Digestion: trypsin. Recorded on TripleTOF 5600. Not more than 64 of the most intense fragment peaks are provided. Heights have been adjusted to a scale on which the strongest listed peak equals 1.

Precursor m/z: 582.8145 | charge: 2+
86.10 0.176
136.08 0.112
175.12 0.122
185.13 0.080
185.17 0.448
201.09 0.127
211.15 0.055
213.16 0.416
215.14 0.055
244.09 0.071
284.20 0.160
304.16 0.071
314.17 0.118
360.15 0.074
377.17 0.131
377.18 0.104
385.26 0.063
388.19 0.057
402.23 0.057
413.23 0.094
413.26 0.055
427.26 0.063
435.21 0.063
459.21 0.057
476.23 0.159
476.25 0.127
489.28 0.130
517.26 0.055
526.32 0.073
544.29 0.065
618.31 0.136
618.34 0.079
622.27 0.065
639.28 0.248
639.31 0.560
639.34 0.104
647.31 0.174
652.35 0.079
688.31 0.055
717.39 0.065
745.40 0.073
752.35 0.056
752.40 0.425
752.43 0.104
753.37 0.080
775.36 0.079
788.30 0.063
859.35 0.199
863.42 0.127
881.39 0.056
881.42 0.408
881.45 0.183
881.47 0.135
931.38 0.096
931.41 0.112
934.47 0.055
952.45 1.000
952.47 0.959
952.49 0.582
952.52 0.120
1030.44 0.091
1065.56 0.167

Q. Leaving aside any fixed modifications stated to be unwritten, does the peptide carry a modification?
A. Modifications to report: none.

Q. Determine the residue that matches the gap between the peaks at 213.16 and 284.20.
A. For a gap of 71.04, the match is alanine (A), with residue mass 71.04.

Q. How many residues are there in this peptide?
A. It contains 10 residues.

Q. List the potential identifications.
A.
1) VLAELYVSDR [high, 99%]

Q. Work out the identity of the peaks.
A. imm L/I (86.10); imm Y (136.08); int. LA (185.13); a2 (185.17); int. AE (201.09); b2 (213.16); b3 (284.20); y3-17 (360.15); y3 (377.18); int. LAEL (427.26); y4-17 (459.21); y4 (476.25); b5 (526.32); y5 (639.31); y6 (752.40); y7-18 (863.42); y7 (881.42); y8-18 (934.47); y8 (952.47); y9 (1065.56)

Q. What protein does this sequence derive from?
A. Asparagine--tRNA ligase, cytoplasmic (NARS1, O43776), residues 2 to 11.